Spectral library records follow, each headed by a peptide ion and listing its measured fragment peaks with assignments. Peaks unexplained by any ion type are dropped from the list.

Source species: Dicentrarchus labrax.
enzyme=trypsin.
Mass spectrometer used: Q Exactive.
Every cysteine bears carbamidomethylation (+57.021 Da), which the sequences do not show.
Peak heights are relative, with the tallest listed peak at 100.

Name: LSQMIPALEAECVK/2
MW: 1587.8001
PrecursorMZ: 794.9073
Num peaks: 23
147.113 4 y1
169.097 4 internal PA
216.098 10 internal SQ
245.131 5 internal MI
260.106 7 internal QM
311.171 13 b3-18
329.182 29 b3
347.138 11 internal SQM
373.191 5 internal QMI
406.212 8 y3
411.224 5 internal PALE
432.228 7 a4
442.212 4 b4-18
460.222 20 b4
482.261 4 internal PALEA
535.256 5 y4
606.292 10 y5
611.303 5 internal PALEAE
735.334 6 y6
848.418 4 y7
1016.508 100 y9
1129.595 8 y10
1260.643 5 y11
Certainty: 99%